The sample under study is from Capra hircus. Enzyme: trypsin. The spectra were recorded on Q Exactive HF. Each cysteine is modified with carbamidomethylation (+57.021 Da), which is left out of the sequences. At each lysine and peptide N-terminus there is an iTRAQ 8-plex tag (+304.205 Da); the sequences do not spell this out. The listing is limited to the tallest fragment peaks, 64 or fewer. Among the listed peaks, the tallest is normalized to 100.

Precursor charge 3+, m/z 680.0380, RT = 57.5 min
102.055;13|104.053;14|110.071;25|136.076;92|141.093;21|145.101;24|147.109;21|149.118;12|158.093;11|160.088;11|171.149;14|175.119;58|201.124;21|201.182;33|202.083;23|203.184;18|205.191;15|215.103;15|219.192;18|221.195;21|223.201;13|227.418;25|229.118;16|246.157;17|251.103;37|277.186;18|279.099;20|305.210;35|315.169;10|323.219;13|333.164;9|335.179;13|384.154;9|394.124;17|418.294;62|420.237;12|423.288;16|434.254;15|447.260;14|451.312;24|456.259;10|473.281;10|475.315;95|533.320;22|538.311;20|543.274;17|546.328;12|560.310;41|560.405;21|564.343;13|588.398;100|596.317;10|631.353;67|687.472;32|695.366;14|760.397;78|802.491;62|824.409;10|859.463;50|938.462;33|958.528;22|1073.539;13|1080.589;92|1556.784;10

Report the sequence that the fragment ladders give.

The precursor m/z of 680.0380 at charge 3+ translates to a neutral mass of 2037.092 Da.

y-ion ladder, read starting at the C-terminus, from H2O plus a proton (19.018):
y1 175.119: +156.101 = R
y2 246.157: +71.038 = A
y4 473.281: +227.124 = a gap consistent with A + R, or L/I + N, or Q + V
y5 560.310: +87.029 = S
y6 631.353: +71.043 = A
y7 760.397: +129.044 = E
y8 859.463: +99.066 = V
y9 958.528: +99.065 = V
y10 1073.539: +115.011 = D
Whole peptide (MH+) minus the last y ion: 964.56 = an unread stretch

For the b series, read from the N-terminus and start from a proton (1.007):
b1 418.294: +417.287 = L/I with the terminal +304.21
b2 475.315: +57.021 = G
b3 588.398: +113.083 = L/I
b4 687.472: +99.074 = V
b5 802.491: +115.019 = D
b7 1080.589: +278.098 = a gap consistent with D + Y, or F + M

b 802.491 plus y 1073.539 differs from the neutral mass plus two protons by 163.08 = Y

The steps fix LGLVDYDVVEAS<gap 227.124>AR, where a mass stands for residues that they leave open. Read L as L or I.

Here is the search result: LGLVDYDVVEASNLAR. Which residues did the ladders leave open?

The gap of 227.124 is NL, calculated 227.127.
Peptide mass: 2037.105 Da (calculated).

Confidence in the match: almost certain, 99%
Assignments: immonium E 102.06 | immonium Y 136.08 | y1-NH3 158.09 | y1 175.12 | internal-VE-CO 201.12 | internal-SN 202.08 | internal-VD 215.10 | internal-VE 229.12 | y2 246.16 | whole tag 305.21 | internal-DYD 394.12 | b1 418.29 | y4-NH3 456.26 | y4 473.28 | b2 475.32 | y5 560.31 | a3 560.41 | b3 588.40 | y6 631.35 | b4 687.47 | y7 760.40 | b5 802.49 | y8 859.46 | y9 958.53 | y10 1073.54 | b7 1080.59